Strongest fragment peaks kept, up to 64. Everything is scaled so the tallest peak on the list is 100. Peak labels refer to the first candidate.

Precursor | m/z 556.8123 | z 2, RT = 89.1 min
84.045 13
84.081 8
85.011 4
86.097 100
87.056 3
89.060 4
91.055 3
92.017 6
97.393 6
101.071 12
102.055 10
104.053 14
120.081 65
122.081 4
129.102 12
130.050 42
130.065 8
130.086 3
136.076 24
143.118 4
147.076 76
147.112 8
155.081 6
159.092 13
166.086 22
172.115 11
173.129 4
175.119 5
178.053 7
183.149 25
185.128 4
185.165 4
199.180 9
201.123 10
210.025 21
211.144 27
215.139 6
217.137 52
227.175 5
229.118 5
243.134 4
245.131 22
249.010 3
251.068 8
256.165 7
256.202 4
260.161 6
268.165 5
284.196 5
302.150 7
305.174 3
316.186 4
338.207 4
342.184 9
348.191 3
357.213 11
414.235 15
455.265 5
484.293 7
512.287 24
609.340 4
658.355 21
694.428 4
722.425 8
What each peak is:
147.076  y1 +Q
260.161  y2 +L
357.213  y3 +P
414.235  y4 +G
658.355  y6 +PF
245.131  b2 +MI
342.184  b3 +P
455.265  b4 +L
130.050  y1-NH3
243.134  y2-NH3
217.137  a2
155.081  internal-GP
183.149  internal-IP-CO
211.144  internal-IP
268.165  internal-GPL
302.150  internal-PFG
512.287  internal-PLPFG
609.340  internal-PLPFGP
84.045  Q-NH3 immonium
86.097  L/I immonium
101.071  Q immonium
104.053  M immonium
120.081  F immonium
Match: MIPLPFGPLQ - very high
Modified residues: none
Chemical formula: C54H85N11O12S
Monoisotopic mass: 1111.6100 Da
Precursor mass error: +0.1 ppm
Explained intensity: 66%
Bonds covered: 7 of 9
Protein match: NIPSNAP domain-containing protein (PLOB_00017642, A0ABN8NH53)
Neutral mass: 1111.610 Da
Cleavage: one end was not made by the enzyme

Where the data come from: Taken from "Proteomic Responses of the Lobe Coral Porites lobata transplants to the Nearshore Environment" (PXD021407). The sample analysed here came from Porites lobata. Sample conditions: material: coral fragment; extract: host S9 post-mitochondrial protein fraction, tryptic digest. Proteolysis was carried out with trypsin. Spectra from Q Exactive, fragmentation method HCD.